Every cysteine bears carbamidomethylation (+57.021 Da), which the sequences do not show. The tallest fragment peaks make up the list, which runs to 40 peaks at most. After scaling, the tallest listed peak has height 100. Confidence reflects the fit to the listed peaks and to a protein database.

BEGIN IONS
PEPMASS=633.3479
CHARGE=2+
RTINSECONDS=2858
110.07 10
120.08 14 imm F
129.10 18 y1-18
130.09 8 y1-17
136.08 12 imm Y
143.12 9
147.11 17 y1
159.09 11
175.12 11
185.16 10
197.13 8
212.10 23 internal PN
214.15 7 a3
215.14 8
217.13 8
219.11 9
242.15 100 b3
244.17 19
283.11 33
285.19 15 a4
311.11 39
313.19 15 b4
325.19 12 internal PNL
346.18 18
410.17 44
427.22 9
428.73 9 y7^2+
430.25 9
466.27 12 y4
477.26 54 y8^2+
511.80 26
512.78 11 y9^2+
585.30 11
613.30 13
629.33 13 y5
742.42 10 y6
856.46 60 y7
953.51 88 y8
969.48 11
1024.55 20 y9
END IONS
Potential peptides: {"AGIAPNLYATFK": "99%"}
Modified residues: none | Share of listed intensity explained: 62% | Bonds covered: 7 of 11 | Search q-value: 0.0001 | From protein: ethanolamine kinase (PSYICH_LOCUS14559, A0A9P0DC70) | Taxon: Psylliodes chrysocephalus | Observed mass: 1264.681 Da

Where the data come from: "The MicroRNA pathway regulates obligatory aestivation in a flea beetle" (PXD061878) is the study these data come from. Taxon: Psylliodes chrysocephalus. The protease here was trypsin. Fragment spectra were generated by HCD and measured on Q Exactive.